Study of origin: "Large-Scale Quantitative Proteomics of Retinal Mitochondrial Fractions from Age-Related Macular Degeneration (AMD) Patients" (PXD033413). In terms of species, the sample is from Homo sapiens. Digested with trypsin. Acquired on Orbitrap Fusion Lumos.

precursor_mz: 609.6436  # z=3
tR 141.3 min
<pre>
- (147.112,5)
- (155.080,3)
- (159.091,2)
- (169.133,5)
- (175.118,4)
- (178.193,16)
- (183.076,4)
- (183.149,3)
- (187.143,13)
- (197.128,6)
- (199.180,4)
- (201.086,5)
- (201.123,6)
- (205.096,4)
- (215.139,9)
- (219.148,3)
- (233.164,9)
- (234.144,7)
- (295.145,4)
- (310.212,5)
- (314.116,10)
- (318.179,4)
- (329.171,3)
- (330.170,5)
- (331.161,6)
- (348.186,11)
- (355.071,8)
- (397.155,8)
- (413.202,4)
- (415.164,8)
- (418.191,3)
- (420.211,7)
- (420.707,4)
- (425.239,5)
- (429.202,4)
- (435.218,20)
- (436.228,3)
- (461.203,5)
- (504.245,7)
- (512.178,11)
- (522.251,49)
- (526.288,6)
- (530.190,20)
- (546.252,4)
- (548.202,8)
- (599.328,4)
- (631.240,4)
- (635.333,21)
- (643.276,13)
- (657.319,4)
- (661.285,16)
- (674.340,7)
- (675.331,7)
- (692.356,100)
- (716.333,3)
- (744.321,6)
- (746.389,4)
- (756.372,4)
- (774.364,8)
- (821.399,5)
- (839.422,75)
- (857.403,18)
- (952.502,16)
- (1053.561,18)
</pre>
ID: EAMTDIITLFGLSSNSK
Confidence in the match: 99%
Modified residues: none
Elemental formula: C79H131N19O28S
Error: -2.3 ppm
Bond coverage: 13 of 16
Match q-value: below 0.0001
Protein's organism: Homo sapiens
Residues whose order the peaks leave open: E1-A2, M3-D5
Marked peaks: {"y7": 692.356, "y8": 839.422, "y5": 522.251, "y6": 635.333, "b5-H2O": 530.190, "y4": 435.218, "y10": 1053.561, "b8-H2O": 857.403, "y9": 952.502, "b6": 661.285, "b6-H2O": 643.276, "internal IT-CO": 187.143, "y3": 348.186, "b3-H2O": 314.116, "internal IT": 215.139, "b7": 774.364, "b5": 548.202, "b4-H2O": 415.164, "y2": 234.144, "y5-H2O": 504.245, "y8++": 420.211, "y7-NH3": 675.331, "y7-H2O": 674.340, "internal IT-H2O": 197.128, "y3-NH3": 331.161, "internal LS": 201.123, "b2": 201.086, "y1": 147.112, "internal MTDI": 461.203, "b2-H2O": 183.076, "internal FG": 205.096, "internal LFG": 318.179, "y4-NH3": 418.191}